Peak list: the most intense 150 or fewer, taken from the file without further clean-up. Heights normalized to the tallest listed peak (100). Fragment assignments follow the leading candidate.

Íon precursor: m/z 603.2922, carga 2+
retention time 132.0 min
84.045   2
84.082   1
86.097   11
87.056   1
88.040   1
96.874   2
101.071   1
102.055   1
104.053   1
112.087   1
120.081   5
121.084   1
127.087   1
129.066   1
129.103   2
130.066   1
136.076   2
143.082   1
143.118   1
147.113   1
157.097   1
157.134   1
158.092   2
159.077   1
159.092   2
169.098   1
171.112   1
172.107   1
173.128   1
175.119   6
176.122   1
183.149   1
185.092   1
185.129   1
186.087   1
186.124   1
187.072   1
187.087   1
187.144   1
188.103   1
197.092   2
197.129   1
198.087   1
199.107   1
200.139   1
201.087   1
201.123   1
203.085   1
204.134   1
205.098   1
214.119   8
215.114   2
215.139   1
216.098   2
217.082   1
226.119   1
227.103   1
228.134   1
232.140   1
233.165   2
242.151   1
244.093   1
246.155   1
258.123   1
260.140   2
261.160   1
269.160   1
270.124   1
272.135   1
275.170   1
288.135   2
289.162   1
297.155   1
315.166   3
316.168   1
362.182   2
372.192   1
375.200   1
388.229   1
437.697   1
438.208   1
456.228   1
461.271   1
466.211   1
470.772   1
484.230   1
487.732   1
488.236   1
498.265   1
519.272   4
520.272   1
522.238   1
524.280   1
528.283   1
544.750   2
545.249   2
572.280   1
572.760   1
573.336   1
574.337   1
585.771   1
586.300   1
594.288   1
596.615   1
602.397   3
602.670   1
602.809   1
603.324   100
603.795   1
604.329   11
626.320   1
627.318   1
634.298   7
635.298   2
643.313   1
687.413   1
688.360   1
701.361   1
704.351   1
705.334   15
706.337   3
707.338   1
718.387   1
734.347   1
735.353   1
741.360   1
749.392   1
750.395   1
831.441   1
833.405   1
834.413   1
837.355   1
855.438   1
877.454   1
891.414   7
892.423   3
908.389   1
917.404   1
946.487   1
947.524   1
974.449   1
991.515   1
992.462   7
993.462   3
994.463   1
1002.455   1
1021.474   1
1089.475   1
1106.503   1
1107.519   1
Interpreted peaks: 87.056 (immonium N); 88.040 (immonium D); 104.053 (immonium M); 112.087 (immonium R-NH3); 158.092 (y1-NH3); 159.077 (AD-CO internal); 159.092 (immonium W); 175.119 (y1); 176.122 (y1 iso1); 186.124 (a2); 187.072 (AD internal); 188.103 (NT-CO internal); 197.092 (b2-NH3); 198.087 (NT-H2O internal); 214.119 (b2); 216.098 (NT internal); 258.123 (WA internal); 260.140 (TW-CO internal); 270.124 (TW-H2O internal); 272.135 (y2-NH3); 288.135 (TW internal); 289.162 (y2); 297.155 (b3-H2O); 315.166 (b3); 316.168 (b3 iso1); 388.229 (y3); 437.697 (y7-NH3 2+); 487.732 (y8-H2O 2+); 488.236 (y8-H2O 2+ iso1); 519.272 (y4); 520.272 (y4 iso1); 544.750 (y9-H2O 2+); 545.249 (y9-H2O 2+ iso1); 572.280 (b5); 594.288 (parent-H2O 2+); 634.298 (y5); 635.298 (y5 iso1); 705.334 (y6); 706.337 (y6 iso1); 707.338 (y6 iso2); 891.414 (y7); 892.423 (y7 iso1); 974.449 (y8-H2O); 992.462 (y8); 993.462 (y8 iso1); 994.463 (y8 iso2); 1089.475 (y9-NH3); 1106.503 (y9)
Proposed sequence: VNTWADMVNR
Certainty: 99%
Elemental formula: C51H80N16O16S | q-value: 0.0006 | Peptide ends: one end was not made by the enzyme

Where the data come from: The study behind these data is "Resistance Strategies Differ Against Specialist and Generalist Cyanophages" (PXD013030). Sample details: organism: Synechococcus; treatment: cyanophage infection. The digesting enzyme was trypsin. Peptides were fragmented with HCD and the spectra were recorded on Q Exactive.